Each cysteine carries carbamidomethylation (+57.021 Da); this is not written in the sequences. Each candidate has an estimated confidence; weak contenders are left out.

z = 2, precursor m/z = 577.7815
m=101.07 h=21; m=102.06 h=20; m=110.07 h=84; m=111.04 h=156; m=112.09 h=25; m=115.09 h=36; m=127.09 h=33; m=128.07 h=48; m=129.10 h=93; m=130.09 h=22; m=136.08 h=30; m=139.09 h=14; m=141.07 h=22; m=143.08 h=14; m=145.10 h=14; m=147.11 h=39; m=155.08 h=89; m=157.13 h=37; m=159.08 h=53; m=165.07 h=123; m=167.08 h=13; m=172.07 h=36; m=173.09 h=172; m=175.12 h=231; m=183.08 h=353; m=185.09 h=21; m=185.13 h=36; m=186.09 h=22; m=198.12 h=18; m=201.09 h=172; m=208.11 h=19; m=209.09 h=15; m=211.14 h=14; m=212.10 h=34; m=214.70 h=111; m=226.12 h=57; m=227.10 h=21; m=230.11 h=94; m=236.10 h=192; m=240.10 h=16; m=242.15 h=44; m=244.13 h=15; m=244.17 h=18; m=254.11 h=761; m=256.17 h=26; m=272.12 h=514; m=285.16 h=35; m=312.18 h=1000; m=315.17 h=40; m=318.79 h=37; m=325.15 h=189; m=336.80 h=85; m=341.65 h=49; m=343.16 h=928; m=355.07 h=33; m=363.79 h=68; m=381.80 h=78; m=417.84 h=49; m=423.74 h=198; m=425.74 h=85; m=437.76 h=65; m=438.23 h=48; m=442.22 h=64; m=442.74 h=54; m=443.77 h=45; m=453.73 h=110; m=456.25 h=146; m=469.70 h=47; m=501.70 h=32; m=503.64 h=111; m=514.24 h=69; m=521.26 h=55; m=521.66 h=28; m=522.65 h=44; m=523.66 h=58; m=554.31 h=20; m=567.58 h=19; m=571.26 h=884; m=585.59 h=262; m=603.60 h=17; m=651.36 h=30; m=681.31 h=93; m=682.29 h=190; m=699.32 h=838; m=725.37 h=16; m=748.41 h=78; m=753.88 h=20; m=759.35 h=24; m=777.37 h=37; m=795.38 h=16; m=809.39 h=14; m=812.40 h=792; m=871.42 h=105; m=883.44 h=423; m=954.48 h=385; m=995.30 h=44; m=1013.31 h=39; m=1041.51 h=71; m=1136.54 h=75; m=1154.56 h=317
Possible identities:
  [+42.0106]-ASAALQGSDHR | probable
Mods: acetylation on the N-terminus; Molecular formula: C46H75N17O18; Theoretical neutral mass: 1153.5476 Da; Error: +0.7 ppm; Protein: 5-methyltetrahydropteroyltriglutamate--homocysteine S-methyltransferase (LOC107791827, A0A1S3ZYM9); Precursor neutral mass: 1153.548 Da
Annotated peaks: imm Q 101.07, imm H 110.07, imm R-17 112.09, internal-AA-28 115.09, internal-SA-18 141.07, internal-AA 143.08, internal-AL-28 157.13, internal-SA 159.08, a2 173.09, y1 175.12, b2-18 183.08, internal-AL 185.13, internal-QG 186.09, b2 201.09, internal-SAA-18 212.10, internal-SAA 230.11, internal-LQ 242.15, a3 244.13, b3-18 254.11, internal-AAL 256.17, b3 272.12, y2 312.18, a4 315.17, b4-18 325.15, y6-17^2 341.65, b4 343.16, b5-18 438.23, y8^2 442.22, b5 456.25, y4 514.24, y10^2 521.26, y5 571.26, y6-18 681.31, y6-17 682.29, y6 699.32, y7-17 795.38, y7 812.40, y8 883.44, y9 954.48, y10 1041.51, parent 1154.56

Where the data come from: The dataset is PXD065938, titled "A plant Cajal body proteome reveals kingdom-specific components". Organism of origin: Nicotiana benthamiana. The sample: material: leaf; extract: streptavidin-enriched biotinylated proteins; treatment: biotin labelling; method: Q Exactive HF, top7; pooled peak list. The protease used was trypsin. Fragment peaks have been charge-reduced to 1+ wherever their charge could be determined.